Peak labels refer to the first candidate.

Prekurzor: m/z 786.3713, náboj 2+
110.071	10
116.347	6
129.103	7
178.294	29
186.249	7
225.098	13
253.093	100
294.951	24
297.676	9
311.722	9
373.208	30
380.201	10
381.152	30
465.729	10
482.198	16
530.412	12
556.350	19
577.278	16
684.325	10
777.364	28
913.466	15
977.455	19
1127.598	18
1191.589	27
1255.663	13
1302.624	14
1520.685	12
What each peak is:
y3 +PEK 373.208
y8 977.455
y10 +TL 1191.589
b2 +DH 253.093
b3 +Q 381.152
b4 +T 482.198
y1-H2O 129.103
y8-CH4SO 913.466
y10-CH4SO 1127.598
y11-NH3 1302.624
b5-H2O 577.278
a2 225.098
p-H2O²⁺ 777.364
imm. H 110.071
Best hit: DHQTLSIQEM[Oxidation]PEK
Assignment confidence: 0.90
Also possible: -
Modifications: oxidation on M10
Formula: C65H106N18O25S
Explained intensity: 67%
Species: Xenopus laevis
Observed mass: 1570.728 Da
Residues the ladder does not order: D1-H2, S6-M10, P11-K13

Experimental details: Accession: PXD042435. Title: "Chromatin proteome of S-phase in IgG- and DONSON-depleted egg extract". The origin of the sample is Xenopus laevis. Experimental condition: material: egg extract replicating chromatin; fraction: band 06. The sample was digested using trypsin. Instrument used: Orbitrap Fusion Lumos.